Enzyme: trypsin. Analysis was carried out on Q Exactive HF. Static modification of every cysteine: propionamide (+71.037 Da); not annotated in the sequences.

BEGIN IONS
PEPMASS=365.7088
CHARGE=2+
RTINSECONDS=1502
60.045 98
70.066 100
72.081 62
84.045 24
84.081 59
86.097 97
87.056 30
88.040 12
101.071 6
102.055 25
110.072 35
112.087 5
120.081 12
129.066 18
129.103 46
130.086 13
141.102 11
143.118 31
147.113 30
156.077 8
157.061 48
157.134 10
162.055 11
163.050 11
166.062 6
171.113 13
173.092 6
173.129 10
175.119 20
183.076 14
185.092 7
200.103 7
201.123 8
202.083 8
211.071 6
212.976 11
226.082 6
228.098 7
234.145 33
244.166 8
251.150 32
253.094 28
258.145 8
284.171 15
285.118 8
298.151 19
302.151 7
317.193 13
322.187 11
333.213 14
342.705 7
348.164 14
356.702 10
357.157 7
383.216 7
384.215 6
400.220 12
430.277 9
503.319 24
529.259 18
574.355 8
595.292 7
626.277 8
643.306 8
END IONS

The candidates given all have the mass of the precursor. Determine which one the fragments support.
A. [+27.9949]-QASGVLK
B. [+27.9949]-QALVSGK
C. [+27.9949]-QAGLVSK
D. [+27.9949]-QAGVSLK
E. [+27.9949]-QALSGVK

It is C, [+27.9949]-QAGLVSK. b and y ions matched to peaks: 5 for A, 5 for B, 8 for C, 6 for D and 5 for E.

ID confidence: strong
Fragment matches: 60.045 -> Imm-S, 72.081 -> Imm-V, 84.045 -> Imm-Q-NH3, 84.081 -> Imm-K-NH3, 86.097 -> Imm-L/I, 101.071 -> Imm-Q, 129.066 -> a1, 129.103 -> y1-H2O, 130.086 -> y1-NH3, 147.113 -> y1, 157.061 -> b1, 200.103 -> a2, 211.071 -> b2-NH3, 228.098 -> b2, 234.145 -> y2, 285.118 -> b3, 333.213 -> y3, 356.702 -> prec-H2O++, 503.319 -> y5, 574.355 -> y6